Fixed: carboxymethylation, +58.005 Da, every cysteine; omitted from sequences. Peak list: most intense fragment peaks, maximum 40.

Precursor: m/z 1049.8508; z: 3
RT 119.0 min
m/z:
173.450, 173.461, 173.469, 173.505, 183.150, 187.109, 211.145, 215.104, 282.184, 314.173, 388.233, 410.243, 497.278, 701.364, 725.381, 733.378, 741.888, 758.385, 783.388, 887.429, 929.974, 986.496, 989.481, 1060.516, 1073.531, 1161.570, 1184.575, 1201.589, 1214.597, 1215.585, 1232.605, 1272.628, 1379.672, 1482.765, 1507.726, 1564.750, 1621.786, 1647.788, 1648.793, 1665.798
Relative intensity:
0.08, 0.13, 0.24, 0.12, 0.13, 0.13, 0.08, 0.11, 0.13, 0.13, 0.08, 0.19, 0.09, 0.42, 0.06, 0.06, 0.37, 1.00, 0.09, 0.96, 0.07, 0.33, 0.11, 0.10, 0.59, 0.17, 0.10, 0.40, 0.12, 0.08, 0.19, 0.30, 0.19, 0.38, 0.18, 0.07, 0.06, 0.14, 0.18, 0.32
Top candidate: DVVFDYLHATAFQGTPLAQSVEGPSENVR
Reliability: 0.99
Mods: none; Molecular formula: C140H211N37O46; Monoisotopic mass: 3146.5309 Da; Intensity explained: 89%; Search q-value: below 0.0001; From protein: Cytochrome b-c1 complex subunit 1, mitochondrial (UQCRC1, A0A4X1T0P2); Position in protein: 189-217; Residues whose order the peaks leave open: D1-V2, F4-H8, P16-L17, P24-E26, N27-R29
Identified fragments:
183.150 → int PL-CO
187.109 → a(2)+
211.145 → int PL
215.104 → b(2)+
282.184 → int PLA
314.173 → b(3)+
388.233 → y(3)+
410.243 → int PLAQ
497.278 → int PLAQS
701.364 → y(6)+
733.378 → y(14)-NH3++
741.888 → y(14)++
758.385 → y(7)+
887.429 → y(8)+
986.496 → y(9)+
989.481 → b(8)+
1060.516 → b(9)+
1073.531 → y(10)+
1161.570 → b(10)+
1201.589 → y(11)+
1214.597 → b(11)-H2O+
1215.585 → b(23)-NH3++
1232.605 → b(11)+
1272.628 → y(12)+
1379.672 → b(12)+
1482.765 → y(14)+
1507.726 → b(13)+
1564.750 → b(14)+
1647.788 → b(15)-H2O+
1648.793 → b(15)-H2O+ isotope
1665.798 → b(15)+

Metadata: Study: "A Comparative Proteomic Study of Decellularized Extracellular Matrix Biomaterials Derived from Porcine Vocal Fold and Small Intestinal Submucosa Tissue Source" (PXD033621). The sample under study is from Sus scrofa. Sample details: material: vocal fold; treatment: native (not decellularized). Protein cleavage by trypsin. Spectra were acquired on Orbitrap Fusion.